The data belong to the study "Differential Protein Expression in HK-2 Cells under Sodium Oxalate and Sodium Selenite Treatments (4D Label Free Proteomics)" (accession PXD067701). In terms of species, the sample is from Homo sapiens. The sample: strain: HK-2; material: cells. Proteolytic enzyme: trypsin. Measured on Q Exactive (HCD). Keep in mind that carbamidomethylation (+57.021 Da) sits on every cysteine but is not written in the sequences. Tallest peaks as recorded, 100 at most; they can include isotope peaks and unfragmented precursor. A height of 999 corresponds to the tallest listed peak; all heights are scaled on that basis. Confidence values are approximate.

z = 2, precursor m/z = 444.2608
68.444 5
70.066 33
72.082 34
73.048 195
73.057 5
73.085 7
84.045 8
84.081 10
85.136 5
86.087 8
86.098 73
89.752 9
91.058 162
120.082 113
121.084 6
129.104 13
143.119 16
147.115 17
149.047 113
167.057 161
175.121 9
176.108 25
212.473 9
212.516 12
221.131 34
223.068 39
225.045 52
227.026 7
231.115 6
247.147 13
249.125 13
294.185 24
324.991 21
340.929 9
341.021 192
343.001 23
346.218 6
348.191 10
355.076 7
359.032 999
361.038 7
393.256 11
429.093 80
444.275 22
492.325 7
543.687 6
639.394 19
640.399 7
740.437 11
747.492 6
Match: FTFVVFK [strong, 85%]
Mods: none
Formula: C47H66N8O9
Share of listed intensity explained: 12%
Backbone bonds with an ion: 6 of 6
Specificity: one end was not made by the enzyme
Annotation: 72.08 immonium V, 73.09 immonium V isotope, 84.08 immonium K-NH3, 120.08 immonium F, 121.08 immonium F isotope, 129.10 y1-H2O, 147.12 y1, 221.13 a2, 231.12 b2-H2O, 249.13 b2, 294.19 y2, 393.26 y3, 492.33 y4, 639.39 y5, 640.40 y5 isotope, 740.44 y6